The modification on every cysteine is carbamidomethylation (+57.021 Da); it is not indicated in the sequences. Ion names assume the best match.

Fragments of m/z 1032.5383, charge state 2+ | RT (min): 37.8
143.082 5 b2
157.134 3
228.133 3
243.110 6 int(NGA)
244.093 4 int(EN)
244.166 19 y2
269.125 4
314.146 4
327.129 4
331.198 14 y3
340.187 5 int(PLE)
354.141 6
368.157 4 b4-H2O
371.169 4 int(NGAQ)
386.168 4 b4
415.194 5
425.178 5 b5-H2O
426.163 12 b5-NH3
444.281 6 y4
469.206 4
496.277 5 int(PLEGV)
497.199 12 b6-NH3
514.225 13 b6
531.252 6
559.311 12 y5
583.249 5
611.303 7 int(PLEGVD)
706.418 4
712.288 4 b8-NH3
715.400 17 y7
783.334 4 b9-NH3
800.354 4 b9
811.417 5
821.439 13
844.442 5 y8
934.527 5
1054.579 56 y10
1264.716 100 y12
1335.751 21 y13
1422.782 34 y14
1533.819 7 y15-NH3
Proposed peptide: AAENGAQSAPLPLEGVDISPK
Confidence: 99%
Alternatives: none close
Calculated mass: 2063.0535 Da | Precursor mass error: +4.1 ppm | Intensity explained: 85% | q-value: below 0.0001 | Protein: Peptidyl-prolyl cis-trans isomerase FKBP4 (Fkbp4, P30416) | Position in protein: 8-28

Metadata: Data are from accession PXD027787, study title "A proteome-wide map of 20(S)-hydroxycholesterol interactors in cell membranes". Derived from Mus musculus. Conditions of this sample: strain: NIH3T3; material: cell lysate; extract: biotinylated 20(S)-hydroxycholesterol probe pulldown. Digestion of the proteins employed trypsin. The fragmentation method was HCD.